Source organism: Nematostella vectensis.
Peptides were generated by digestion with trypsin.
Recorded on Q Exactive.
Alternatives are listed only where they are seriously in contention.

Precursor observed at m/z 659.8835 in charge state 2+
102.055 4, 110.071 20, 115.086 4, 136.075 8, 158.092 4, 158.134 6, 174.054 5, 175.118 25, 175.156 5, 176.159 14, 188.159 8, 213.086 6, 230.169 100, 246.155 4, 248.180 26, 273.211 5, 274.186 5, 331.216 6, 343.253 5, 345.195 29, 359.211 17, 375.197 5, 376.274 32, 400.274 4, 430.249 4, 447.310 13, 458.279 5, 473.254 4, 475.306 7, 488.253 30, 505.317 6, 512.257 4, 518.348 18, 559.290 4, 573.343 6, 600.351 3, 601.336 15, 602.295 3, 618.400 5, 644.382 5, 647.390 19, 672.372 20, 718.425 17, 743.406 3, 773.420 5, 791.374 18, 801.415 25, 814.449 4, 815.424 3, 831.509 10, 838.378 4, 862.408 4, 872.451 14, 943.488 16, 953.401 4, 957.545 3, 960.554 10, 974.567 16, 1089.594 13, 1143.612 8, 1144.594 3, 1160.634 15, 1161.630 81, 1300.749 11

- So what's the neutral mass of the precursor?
  With 1.00728 as the proton mass, (m/z − 1.00728) × 2 = 1317.752 Da.

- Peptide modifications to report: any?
  Yes, the following: a TMT 6/10/11-plex tag on the N-terminus and a TMT 6/10/11-plex tag on K8.

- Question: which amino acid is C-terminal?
  That is lysine (K).

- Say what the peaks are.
  376.27: y1 +K(tmt), 447.31: y2 +A, 518.35: y3 +A, 647.39: y4 +E, 718.43: y5 +A, 831.51: y6 +L, 960.55: y7 +E, 359.21: b1 +(tmt)-E, 488.25: b2 +E, 601.34: b3 +L, 672.37: b4 +A, 801.42: b5 +E, 872.45: b6 +A, 943.49: b7 +A, 331.22: a1, 573.34: a3, 644.38: a4, 773.42: a5, 102.06: imm(E), 230.17: intact tag

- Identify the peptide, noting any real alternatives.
  1. (tmt)-EELAEAAK(tmt) | firm

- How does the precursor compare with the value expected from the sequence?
  Calculated m/z: 659.8846; error: -1.6 ppm.

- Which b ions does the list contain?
  b1, b2, b3, b4, b5, b6 and b7.

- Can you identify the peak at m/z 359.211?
  m/z 359.211 corresponds to b1, i.e. the first residue (E), charge 1+.

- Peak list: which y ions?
  y1, y2, y3, y4, y5, y6 and y7.